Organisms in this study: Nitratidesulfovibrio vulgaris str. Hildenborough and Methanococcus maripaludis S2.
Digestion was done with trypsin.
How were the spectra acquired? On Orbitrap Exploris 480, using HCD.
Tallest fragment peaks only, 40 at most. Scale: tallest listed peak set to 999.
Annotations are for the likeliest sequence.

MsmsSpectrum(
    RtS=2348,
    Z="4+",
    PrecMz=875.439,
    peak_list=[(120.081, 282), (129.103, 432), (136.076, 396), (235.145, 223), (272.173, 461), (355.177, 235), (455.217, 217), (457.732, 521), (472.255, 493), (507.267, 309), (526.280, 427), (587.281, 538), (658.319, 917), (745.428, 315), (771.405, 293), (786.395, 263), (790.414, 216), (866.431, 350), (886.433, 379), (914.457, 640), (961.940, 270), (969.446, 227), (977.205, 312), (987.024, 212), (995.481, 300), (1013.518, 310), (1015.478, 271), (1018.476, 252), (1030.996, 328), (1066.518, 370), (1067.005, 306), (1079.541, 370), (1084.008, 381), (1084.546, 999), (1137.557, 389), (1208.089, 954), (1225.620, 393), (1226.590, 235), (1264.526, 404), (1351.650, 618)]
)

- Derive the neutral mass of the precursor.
  Subtract 1.00728 from the m/z and multiply the result by 4: 3497.727 Da.

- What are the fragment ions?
  120.081 = imm F, 136.076 = imm Y, 272.173 = y2, 355.177 = int(APW), 455.217 = int(PLED), 457.732 = b7 2+, 472.255 = y4, 507.267 = b8 2+, 526.280 = b4, 587.281 = y5, 658.319 = y6, 771.405 = y7, 786.395 = b6, 886.433 = y8, 914.457 = b7, 995.481 = y18 2+, 1013.518 = b8, 1015.478 = y9, 1030.996 = y19 2+, 1066.518 = y20 2+, 1137.557 = b20 2+, 1208.089 = y22 2+, 1225.620 = y11

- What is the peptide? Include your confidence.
  - IHFQPYQVAPWAAGPQHVDMPLEDLADAEPR (fairly high, 90%)

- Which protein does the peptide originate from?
  DUF3298 domain-containing protein (DVU_2619, Q728I4, Nitratidesulfovibrio vulgaris), residues 206 to 236.